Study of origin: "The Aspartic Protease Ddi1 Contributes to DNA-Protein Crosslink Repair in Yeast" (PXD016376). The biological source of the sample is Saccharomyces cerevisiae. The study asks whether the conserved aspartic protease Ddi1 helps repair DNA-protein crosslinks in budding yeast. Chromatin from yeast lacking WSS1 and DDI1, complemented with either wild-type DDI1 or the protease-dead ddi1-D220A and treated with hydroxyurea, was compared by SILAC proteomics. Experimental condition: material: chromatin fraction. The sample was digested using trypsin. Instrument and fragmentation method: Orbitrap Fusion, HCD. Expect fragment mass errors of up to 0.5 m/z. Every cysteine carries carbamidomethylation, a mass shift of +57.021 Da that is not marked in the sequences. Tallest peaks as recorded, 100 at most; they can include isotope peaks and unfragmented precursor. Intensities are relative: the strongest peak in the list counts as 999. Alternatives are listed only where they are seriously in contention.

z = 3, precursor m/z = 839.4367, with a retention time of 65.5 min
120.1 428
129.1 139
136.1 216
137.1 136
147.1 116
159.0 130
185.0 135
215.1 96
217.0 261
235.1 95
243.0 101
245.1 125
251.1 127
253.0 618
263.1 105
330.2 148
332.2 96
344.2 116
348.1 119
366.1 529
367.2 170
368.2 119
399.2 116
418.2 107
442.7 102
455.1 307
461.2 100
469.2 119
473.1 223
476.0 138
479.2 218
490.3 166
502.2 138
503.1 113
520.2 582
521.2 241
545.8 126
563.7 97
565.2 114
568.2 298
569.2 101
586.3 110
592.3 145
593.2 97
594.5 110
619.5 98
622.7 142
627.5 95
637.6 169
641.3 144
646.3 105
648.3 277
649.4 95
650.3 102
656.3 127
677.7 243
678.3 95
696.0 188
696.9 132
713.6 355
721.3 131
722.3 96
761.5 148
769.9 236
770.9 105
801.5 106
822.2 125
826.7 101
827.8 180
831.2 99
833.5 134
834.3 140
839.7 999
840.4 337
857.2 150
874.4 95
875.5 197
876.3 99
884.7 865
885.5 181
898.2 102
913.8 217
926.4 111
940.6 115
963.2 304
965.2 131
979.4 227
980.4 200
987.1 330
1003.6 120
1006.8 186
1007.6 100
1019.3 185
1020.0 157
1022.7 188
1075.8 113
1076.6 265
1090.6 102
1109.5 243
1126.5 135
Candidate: DHLLLEEEFVSNSEILKPFEK, 99%
Molecular formula: C115H178N26O37; Theoretical neutral mass: 2515.2846 Da; Precursor error: +1.4 ppm; Bond coverage: 15 of 20; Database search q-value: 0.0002; Protein's organism: Saccharomyces cerevisiae; Precursor neutral mass: 2515.288 Da
Peak identities:
  147.1 y1 +K
  520.2 y4 +PFE
  648.3 y5 +K
  761.5 y6 +L
  874.4 y7 +I
  1003.6 y8 +E
  1090.6 y9 +S
  646.3 y11^2 +SN
  696.0 y12^2 +V
  963.2 y16^2
  253.0 b2 +DH
  366.1 b3 +L
  479.2 b4 +L
  592.3 b5 +L
  721.3 b6 +E
  979.4 b8 +EE
  490.3 b8^2
  1126.5 b9 +F
  563.7 b9^2
  713.6 b12^2 +VSN
  129.1 y1-H2O
  348.1 b3-H2O
  461.2 b4-H2O
  502.2 y4-H2O or y8^2
  120.1 imm F
  367.2 b3 M+1
  521.2 y4 M+1
  649.4 y5 M+1